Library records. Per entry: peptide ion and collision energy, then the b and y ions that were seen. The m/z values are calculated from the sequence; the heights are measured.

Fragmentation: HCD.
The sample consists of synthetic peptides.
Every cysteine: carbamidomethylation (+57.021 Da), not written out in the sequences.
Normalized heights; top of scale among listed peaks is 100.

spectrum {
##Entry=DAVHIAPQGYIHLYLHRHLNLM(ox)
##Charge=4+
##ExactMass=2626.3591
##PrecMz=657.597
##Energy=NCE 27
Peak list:
166.053(95) <y(1)>
187.071(20) <b(2)>
279.137(38) <y(2)>
393.180(8) <y(3)>
423.199(50) <b(4)>
445.230(13) <b(9)++>
488.263(29) <y(11)+++>
506.264(9) <y(4)>
536.283(58) <b(5)>
599.319(10) <y(14)+++>
606.819(24) <y(9)++>
607.320(88) <b(6)>
643.323(27) <y(5)>
651.833(11) <b(12)++>
663.361(27) <y(10)++>
674.356(100) <y(16)+++>
698.035(48) <y(17)+++>
704.373(9) <b(7)>
708.375(37) <b(13)++>
731.890(72) <y(11)++>
735.730(10) <y(18)+++>
745.736(9) <b(19)+++>
781.416(45) <y(19)+++>
783.750(65) <b(20)+++>
788.432(58) <y(12)++>
799.424(10) <y(6)>
821.445(52) <b(21)+++>
832.431(9) <b(8)>
869.964(10) <y(13)++>
889.453(39) <b(9)>
898.475(85) <y(14)++>
962.504(13) <y(15)++>
}

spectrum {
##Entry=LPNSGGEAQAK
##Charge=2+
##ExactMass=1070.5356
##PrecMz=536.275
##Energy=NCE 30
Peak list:
147.113(8) <y(1)>
211.144(7) <b(2)>
218.150(5) <y(2)>
325.187(4) <b(3)>
346.208(2) <y(3)>
412.219(2) <b(4)>
417.246(2) <y(4)>
479.733(100) <y(10)++>
603.310(4) <y(6)>
660.331(12) <y(7)>
726.342(2) <b(8)>
747.363(17) <y(8)>
861.406(24) <y(9)>
925.437(3) <b(10)>
958.459(7) <y(10)>
}

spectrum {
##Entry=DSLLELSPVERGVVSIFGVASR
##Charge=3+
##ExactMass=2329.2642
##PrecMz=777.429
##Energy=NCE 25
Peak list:
175.119(2) <y(1)>
203.066(5) <b(2)>
262.151(3) <y(2)>
316.150(44) <b(3)>
318.677(1) <y(6)++>
333.188(3) <y(3)>
375.219(1) <y(7)++>
429.234(26) <b(4)>
432.257(3) <y(4)>
468.269(3) <y(9)++>
489.278(23) <y(5)>
558.277(29) <b(5)>
624.365(4) <y(12)++>
636.346(39) <y(6)>
648.843(7) <b(12)++>
671.361(16) <b(6)>
688.886(2) <y(13)++>
698.378(10) <b(13)++>
738.420(2) <y(14)++>
747.912(6) <b(14)++>
749.430(7) <y(7)>
758.393(13) <b(7)>
786.946(62) <y(15)++>
791.428(5) <b(15)++>
830.462(100) <y(16)++>
836.462(19) <y(8)>
855.446(1) <b(8)>
887.005(75) <y(17)++>
921.504(1) <b(17)++>
935.531(16) <y(9)>
950.015(1) <b(18)++>
951.526(89) <y(18)++>
1008.068(37) <y(19)++>
1064.610(3) <y(20)++>
1296.679(2) <b(12)>
1395.748(3) <b(13)>
1494.816(1) <b(14)>
1581.848(1) <b(15)>
}

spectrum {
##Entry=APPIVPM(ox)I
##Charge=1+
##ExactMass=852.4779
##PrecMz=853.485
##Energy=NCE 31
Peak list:
169.097(14) <b(2)>
266.150(14) <b(3)>
279.137(8) <y(2)>
376.190(100) <y(3)>
379.234(33) <b(4)>
475.258(9) <y(4)>
478.302(69) <b(5)>
575.355(1) <b(6)>
685.395(2) <y(6)>
722.391(1) <b(7)>
782.448(5) <y(7)>
}

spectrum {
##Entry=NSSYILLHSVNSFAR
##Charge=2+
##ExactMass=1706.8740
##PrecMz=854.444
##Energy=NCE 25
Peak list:
175.119(11) <y(1)>
202.082(14) <b(2)>
246.156(4) <y(2)>
289.114(5) <b(3)>
393.224(5) <y(3)>
452.178(17) <b(4)>
459.233(6) <y(8)++>
480.257(6) <y(4)>
515.775(6) <y(9)++>
565.262(23) <b(5)>
572.317(14) <y(10)++>
594.299(9) <y(5)>
628.859(11) <y(11)++>
678.346(26) <b(6)>
693.368(13) <y(6)>
710.391(10) <y(12)++>
753.907(13) <y(13)++>
780.400(49) <y(7)>
791.430(10) <b(7)>
797.423(6) <y(14)++>
917.459(100) <y(8)>
928.489(21) <b(8)>
1015.521(5) <b(9)>
1030.543(58) <y(9)>
1114.589(4) <b(10)>
1143.627(59) <y(10)>
1256.711(17) <y(11)>
1419.774(6) <y(12)>
1506.806(3) <y(13)>
1533.770(4) <b(14)>
}

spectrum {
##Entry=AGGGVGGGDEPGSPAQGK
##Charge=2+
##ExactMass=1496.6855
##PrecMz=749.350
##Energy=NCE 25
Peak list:
129.066(1) <b(2)>
147.113(4) <y(1)>
186.087(1) <b(3)>
204.134(26) <y(2)>
243.109(24) <b(4)>
332.193(11) <y(3)>
342.177(47) <b(5)>
399.199(12) <b(6)>
403.230(3) <y(4)>
456.220(5) <b(7)>
500.283(73) <y(5)>
513.242(3) <b(8)>
550.254(1) <y(12)++>
578.765(10) <y(13)++>
587.315(7) <y(6)>
644.336(6) <y(7)>
656.810(7) <y(15)++>
685.321(12) <y(16)++>
713.831(7) <y(17)++>
741.389(100) <y(8)>
757.311(36) <b(10)>
854.364(2) <b(11)>
870.432(15) <y(9)>
985.458(8) <y(10)>
998.417(21) <b(13)>
1042.480(15) <y(11)>
1099.501(24) <y(12)>
1156.523(77) <y(13)>
1166.507(5) <b(15)>
1255.591(2) <y(14)>
1294.566(8) <b(16)>
1351.587(2) <b(17)>
}

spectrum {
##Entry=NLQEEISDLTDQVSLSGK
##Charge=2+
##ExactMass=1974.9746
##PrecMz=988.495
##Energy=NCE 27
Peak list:
228.134(18) <b(2)>
291.166(41) <y(3)>
356.193(42) <b(3)>
404.250(13) <y(4)>
485.235(19) <b(4)>
491.282(24) <y(5)>
614.278(34) <b(5)>
727.362(21) <b(6)>
810.902(44) <y(15)++>
833.436(25) <y(8)>
874.931(16) <y(16)++>
934.484(23) <y(9)>
1162.595(36) <y(11)>
1249.627(100) <y(12)>
1362.711(42) <y(13)>
1491.754(18) <y(14)>
1620.796(27) <y(15)>
}

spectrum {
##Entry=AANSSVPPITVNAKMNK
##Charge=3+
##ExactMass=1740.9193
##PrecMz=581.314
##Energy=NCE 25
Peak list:
143.081(5) <b(2)>
147.113(1) <y(1)>
257.124(3) <b(3)>
261.156(1) <y(2)>
344.156(3) <b(4)>
431.188(1) <b(5)>
453.247(1) <y(8)++>
530.257(2) <b(6)>
558.316(4) <y(10)++>
606.842(100) <y(11)++>
656.376(13) <y(12)++>
699.892(11) <y(13)++>
743.408(12) <y(14)++>
800.430(5) <y(15)++>
804.440(1) <y(7)>
905.487(2) <y(8)>
1115.624(4) <y(10)>
1212.677(4) <y(11)>
}

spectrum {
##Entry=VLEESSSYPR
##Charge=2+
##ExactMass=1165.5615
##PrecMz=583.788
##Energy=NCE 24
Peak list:
175.119(1) <y(1)>
213.160(53) <b(2)>
272.172(14) <y(2)>
305.153(1) <y(5)++>
342.202(12) <b(3)>
348.669(2) <y(6)++>
413.190(1) <y(7)++>
435.235(10) <y(3)>
471.245(7) <b(4)>
477.712(8) <y(8)++>
522.267(14) <y(4)>
534.254(14) <y(9)++>
558.277(3) <b(5)>
609.299(17) <y(5)>
645.309(1) <b(6)>
696.331(30) <y(6)>
732.341(1) <b(7)>
825.374(35) <y(7)>
895.404(2) <b(8)>
954.416(100) <y(8)>
992.457(1) <b(9)>
1067.500(10) <y(9)>
}

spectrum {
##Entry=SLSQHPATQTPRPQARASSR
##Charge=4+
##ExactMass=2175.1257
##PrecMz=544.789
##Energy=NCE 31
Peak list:
175.119(1) <y(1)>
201.123(8) <b(2)>
288.155(1) <b(3)>
416.214(1) <b(4)>
436.738(1) <y(8)++>
485.931(1) <y(13)+++>
509.610(2) <y(14)+++>
534.278(2) <b(15)+++>
541.961(100) <y(15)+++>
553.273(8) <b(5)>
587.647(30) <y(16)+++>
630.333(3) <y(17)+++>
650.326(1) <b(6)>
659.344(22) <y(18)+++>
763.911(1) <y(14)++>
812.437(5) <y(15)++>
}

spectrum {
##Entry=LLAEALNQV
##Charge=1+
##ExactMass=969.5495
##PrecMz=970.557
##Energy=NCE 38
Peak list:
118.086(2) <y(1)>
227.175(100) <b(2)>
246.145(11) <y(2)>
298.213(73) <b(3)>
360.188(7) <y(3)>
427.255(41) <b(4)>
498.292(34) <b(5)>
611.376(3) <b(6)>
725.419(2) <b(7)>
}

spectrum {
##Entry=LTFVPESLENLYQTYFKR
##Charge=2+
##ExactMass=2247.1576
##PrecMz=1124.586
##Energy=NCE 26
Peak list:
175.119(6) <y(1)>
215.139(1) <b(2)>
303.214(2) <y(2)>
362.207(26) <b(3)>
450.282(4) <y(3)>
461.276(24) <b(4)>
558.329(1) <b(5)>
613.346(4) <y(4)>
687.371(1) <b(6)>
714.393(5) <y(5)>
774.403(2) <b(7)>
781.404(1) <y(12)++>
842.452(8) <y(6)>
887.487(3) <b(8)>
894.452(100) <y(14)++>
943.986(16) <y(15)++>
1005.515(7) <y(7)>
1016.530(1) <b(9)>
1017.520(13) <y(16)++>
1068.044(1) <y(17)++>
1118.599(2) <y(8)>
1232.642(7) <y(9)>
1243.657(3) <b(11)>
1361.685(8) <y(10)>
1474.769(3) <y(11)>
1561.801(3) <y(12)>
1787.896(18) <y(14)>
}

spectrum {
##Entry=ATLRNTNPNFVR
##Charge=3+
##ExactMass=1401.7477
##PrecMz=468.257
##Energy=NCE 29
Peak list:
173.092(11) <b(2)>
175.119(10) <y(1)>
211.132(1) <y(3)++>
274.187(8) <y(2)>
278.664(1) <b(5)++>
286.176(1) <b(3)>
316.679(92) <y(5)++>
329.188(4) <b(6)++>
373.701(1) <y(6)++>
386.209(5) <b(7)++>
421.256(30) <y(3)>
424.225(1) <y(7)++>
434.735(3) <b(8)++>
442.277(3) <b(4)>
491.757(1) <b(9)++>
535.299(34) <y(4)>
556.320(7) <b(5)>
559.297(5) <y(9)++>
565.291(1) <b(10)++>
615.839(28) <y(10)++>
632.352(100) <y(5)>
657.368(20) <b(6)>
666.363(9) <y(11)++>
746.394(2) <y(6)>
771.411(43) <b(7)>
961.485(1) <y(8)>
982.506(1) <b(9)>
}